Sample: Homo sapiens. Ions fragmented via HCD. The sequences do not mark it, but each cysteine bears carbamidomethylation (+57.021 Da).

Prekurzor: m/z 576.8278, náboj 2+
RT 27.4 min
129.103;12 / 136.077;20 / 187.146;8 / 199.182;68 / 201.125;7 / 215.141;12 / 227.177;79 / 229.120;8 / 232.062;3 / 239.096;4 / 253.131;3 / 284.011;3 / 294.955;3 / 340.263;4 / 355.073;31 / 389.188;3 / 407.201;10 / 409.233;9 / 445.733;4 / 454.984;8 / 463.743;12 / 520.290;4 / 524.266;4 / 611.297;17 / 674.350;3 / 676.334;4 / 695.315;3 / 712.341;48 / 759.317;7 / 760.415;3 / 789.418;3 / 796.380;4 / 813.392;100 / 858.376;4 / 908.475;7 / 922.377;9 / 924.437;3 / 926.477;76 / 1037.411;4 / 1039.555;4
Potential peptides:
1. ILITTSDRPH: almost certain
Molecular formula: C50H85N15O16
Calculated mass: 1151.6299 Da
Neutral mass: 1151.641 Da
Residues whose order the peaks leave open: P9-H10
Explained peaks: internal-IT-CO 187.146 | a2+ 199.182 | internal-IT 215.141 | b2+ 227.177 | y2+ 253.131 | b3+ 340.263 | y7++ 407.201 | y3+ 409.233 | y8++ 463.743 | y9++ 520.290 | y4+ 524.266 | y5+ 611.297 | y6-NH3+ 695.315 | y6+ 712.341 | y7+ 813.392 | y8-H2O+ 908.475 | y8+ 926.477 | y9+ 1039.555